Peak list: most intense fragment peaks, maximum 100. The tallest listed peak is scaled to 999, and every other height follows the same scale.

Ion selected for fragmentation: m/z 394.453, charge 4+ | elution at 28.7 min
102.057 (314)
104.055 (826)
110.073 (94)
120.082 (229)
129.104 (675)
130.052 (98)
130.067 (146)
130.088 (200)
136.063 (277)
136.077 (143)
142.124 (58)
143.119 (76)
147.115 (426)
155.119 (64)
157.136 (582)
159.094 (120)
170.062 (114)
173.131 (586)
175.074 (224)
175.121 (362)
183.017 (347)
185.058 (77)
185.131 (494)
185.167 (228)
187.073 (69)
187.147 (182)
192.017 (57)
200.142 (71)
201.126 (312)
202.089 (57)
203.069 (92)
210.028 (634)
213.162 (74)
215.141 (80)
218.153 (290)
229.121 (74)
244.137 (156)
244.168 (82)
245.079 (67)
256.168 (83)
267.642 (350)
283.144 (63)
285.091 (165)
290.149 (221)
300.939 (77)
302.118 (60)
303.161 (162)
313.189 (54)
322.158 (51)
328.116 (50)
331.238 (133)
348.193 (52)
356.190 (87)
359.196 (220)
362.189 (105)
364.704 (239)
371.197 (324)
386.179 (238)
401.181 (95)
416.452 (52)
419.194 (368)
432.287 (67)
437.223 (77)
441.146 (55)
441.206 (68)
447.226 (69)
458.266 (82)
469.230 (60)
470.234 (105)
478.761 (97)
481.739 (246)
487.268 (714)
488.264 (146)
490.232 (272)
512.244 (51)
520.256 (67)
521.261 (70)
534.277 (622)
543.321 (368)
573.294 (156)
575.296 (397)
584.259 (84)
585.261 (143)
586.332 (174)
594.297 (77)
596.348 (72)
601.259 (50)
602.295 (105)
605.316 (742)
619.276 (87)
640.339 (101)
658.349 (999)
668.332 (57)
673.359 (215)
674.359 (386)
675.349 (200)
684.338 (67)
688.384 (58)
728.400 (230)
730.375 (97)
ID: KKVDAADIDEAEDR
Probability correct: 0.99
Modified residues: none; Monoisotopic mass: 1573.7584 Da; Bonds covered: 7 of 13; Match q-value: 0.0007; Observed mass: 1573.783 Da; Order taken from the database: V3-D7, I8-D9
Marked peaks: E immonium at 102.057; b2²⁺ at 129.104; y1 at 175.121; y2 at 290.149; b7-NH3²⁺ at 356.190; b7²⁺ at 364.704; y3-H2O at 401.181; y3 at 419.194; b9²⁺ at 478.761; y4 at 490.232; b10-H2O²⁺ at 534.277; b6-NH3 at 596.348; y5-H2O at 601.259; y5 at 619.276; b7 at 728.400

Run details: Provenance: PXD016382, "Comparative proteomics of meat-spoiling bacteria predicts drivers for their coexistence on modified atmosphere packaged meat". Sample details: material: bacterial cells; medium: meat simulation medium; time: exponential growth phase. The peptides result from digestion with trypsin. MS/MS on Q Exactive HF-X, fragmentation by HCD.